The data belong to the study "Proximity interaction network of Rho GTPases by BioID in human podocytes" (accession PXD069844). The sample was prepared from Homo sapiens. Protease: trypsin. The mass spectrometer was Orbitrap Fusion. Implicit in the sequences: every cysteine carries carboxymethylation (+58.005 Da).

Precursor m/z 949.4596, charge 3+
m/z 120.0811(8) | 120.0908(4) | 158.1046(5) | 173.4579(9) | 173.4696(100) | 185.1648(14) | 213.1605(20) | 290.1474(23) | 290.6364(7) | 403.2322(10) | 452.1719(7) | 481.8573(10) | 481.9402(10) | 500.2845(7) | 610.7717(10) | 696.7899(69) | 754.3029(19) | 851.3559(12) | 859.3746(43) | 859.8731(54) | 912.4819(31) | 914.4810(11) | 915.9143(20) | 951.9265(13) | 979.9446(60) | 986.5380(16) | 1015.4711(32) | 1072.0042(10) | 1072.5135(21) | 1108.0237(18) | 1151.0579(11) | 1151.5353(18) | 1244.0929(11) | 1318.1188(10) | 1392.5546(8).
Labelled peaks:
m/z 290.1474: y2 +DR
m/z 610.7717: y10++
m/z 1392.5546: y12 +GD
m/z 696.7899: y12++
m/z 754.3029: y13++ +N(deam)
m/z 859.3746: y15++ +PL
m/z 915.9143: y16++ +I
m/z 979.9446: y18++ +GA
m/z 1015.4711: y19++ +A
m/z 1072.0042: y20++ +L
m/z 1244.0929: y23++ +WSA
m/z 213.1605: b2 +VI
m/z 185.1648: a2
m/z 120.0811: imm(F)
m/z 859.8731: y15++ isotope
m/z 1072.5135: y20++ isotope
Best match: VIFWSALAGAIPLN(deam)GDSEEEANRDDR
ID confidence: probable, 90%
Elemental formula: C123H188N34O44; Calculated monoisotopic mass: 2845.3519 Da; Mass error: +1.8 ppm; Intensity explained: 58%; Measured neutral mass: 2845.357 Da; Residues whose order the peaks leave open: V1-I2, W4-A6, G9-A10, P12-L13, G15-D16, S17-D24, D25-R26